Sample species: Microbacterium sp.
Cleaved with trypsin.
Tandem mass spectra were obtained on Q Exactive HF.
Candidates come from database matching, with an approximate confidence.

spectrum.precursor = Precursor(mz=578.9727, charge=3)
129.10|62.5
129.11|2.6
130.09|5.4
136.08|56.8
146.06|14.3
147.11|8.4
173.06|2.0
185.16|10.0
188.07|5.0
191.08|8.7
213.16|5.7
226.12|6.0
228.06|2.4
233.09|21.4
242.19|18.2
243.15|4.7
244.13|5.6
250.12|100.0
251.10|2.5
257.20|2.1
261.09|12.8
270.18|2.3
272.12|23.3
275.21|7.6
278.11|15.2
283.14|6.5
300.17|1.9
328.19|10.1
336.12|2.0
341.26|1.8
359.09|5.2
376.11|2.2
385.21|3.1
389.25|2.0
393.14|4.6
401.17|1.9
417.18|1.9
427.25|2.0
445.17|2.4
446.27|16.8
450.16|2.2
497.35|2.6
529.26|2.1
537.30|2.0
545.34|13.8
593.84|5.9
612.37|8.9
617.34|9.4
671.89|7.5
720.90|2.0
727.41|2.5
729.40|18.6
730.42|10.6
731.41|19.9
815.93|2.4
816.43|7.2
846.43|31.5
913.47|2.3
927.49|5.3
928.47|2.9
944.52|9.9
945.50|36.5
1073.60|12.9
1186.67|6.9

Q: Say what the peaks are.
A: y(1) at 147.11, y(2) at 275.21, y(3) at 389.25, y(4) at 446.27, y(5) at 545.34, y(7) at 731.41, y(8) at 846.43, y(9) at 945.50, y(10) at 1073.60, y(10)^2 at 537.30, y(11) at 1186.67, y(11)^2 at 593.84, y(13)^2 at 671.89, y(14)^2 at 729.40, b(2) at 278.11, b(3) at 393.14, b(4) at 450.16, y(1)-H2O at 129.10, y(1)-NH3 at 130.09, y(2)-H2O at 257.20, y(9)-H2O at 927.49, y(9)-NH3 at 928.47, b(2)-NH3 at 261.09, b(3)-NH3 at 376.11, a(2) at 250.12, int DG at 173.06, int VL-CO at 185.16, int VL at 213.16, int LK at 242.19, int NK at 243.15, int GVL at 270.18, int DGV at 272.12, int GNK at 300.17, int YDG at 336.12, int VLK at 341.26, int DGVL at 385.21, int VDGE at 401.17, Imm-Y at 136.08

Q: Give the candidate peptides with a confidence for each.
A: NYDGVLKVDGEVGNKK
Conf.: almost certain, 99%
Other possibilities: none close

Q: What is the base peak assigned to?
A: For m/z 250.12, the assignment is a(2): the first 2 residues (NY), charge 1+, minus CO.

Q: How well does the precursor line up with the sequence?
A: The deviation from the calculated m/z of 578.9722 is +0.8 ppm.

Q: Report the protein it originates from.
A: Fructose-bisphosphate aldolase (fba, A0A4Y4B516, Microbacterium maritypicum), residues 293 to 308; it is shared, with other genes numbering 1.